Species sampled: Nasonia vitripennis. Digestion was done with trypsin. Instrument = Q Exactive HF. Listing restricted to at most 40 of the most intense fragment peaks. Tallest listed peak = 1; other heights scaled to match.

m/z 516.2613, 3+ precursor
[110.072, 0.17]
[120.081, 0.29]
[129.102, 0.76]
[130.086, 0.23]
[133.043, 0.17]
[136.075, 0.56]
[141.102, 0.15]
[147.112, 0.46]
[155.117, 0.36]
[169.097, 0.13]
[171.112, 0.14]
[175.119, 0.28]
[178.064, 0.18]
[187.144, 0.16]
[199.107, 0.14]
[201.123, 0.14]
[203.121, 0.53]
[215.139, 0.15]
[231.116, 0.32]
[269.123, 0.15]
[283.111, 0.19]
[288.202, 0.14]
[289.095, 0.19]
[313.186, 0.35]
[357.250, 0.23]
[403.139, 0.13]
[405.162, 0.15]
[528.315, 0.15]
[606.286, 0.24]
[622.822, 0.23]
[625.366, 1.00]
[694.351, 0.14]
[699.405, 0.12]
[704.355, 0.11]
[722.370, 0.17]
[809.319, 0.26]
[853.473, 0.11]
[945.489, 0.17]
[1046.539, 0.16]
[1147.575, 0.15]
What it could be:
1) C[Carbamidomethyl]QNYKDLPGNPLK: 99%
PTMs: carbamidomethylation on C1
Molecular formula: C67H107N19O21S
Monoisotopic mass: 1545.7610 Da
Explained intensity: 50%
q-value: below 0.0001
Stretches of unproven order: C1-Q2, Y4-K5, G9-N10, P11-L12
Assignments: 625.37 = y(6)+, 129.10 = y(1)-H2O+, 136.08 = immonium Y, 147.11 = y(1)+, 313.19 = y(6)++, 809.32 = b(6)+, 357.25 = y(3)+, 130.09 = y(1)-NH3+, 289.10 = b(2)+, 133.04 = a(1)+, 405.16 = b(6)++, 528.32 = y(5)+, 269.12 = internal-PGN, 403.14 = b(3)+, 853.47 = y(8)+